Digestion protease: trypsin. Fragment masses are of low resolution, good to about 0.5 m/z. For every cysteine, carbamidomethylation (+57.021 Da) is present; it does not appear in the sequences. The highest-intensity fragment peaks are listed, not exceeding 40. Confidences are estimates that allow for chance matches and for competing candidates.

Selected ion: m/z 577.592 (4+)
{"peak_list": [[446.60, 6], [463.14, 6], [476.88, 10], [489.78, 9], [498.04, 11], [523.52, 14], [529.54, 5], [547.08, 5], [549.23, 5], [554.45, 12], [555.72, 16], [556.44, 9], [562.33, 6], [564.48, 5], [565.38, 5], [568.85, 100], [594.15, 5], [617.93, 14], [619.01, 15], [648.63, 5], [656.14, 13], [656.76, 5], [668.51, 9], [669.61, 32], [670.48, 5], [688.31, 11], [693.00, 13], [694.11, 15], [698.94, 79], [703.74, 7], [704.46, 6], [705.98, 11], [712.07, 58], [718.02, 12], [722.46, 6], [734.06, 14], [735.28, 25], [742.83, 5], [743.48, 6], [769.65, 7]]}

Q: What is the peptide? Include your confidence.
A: GVGLKPVATFTELPVVRPLADK - 0.99

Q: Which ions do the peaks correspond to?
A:
m/z 498.04: y9^2
m/z 554.45: y10^2
m/z 619.01: y11^2
m/z 669.61: y12^2
m/z 698.94: y19^3
m/z 704.46: b8-H2O
m/z 705.98: b14^2
m/z 718.02: y20^3
m/z 722.46: b8

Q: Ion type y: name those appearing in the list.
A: y9, y10, y11, y12, y19 and y20.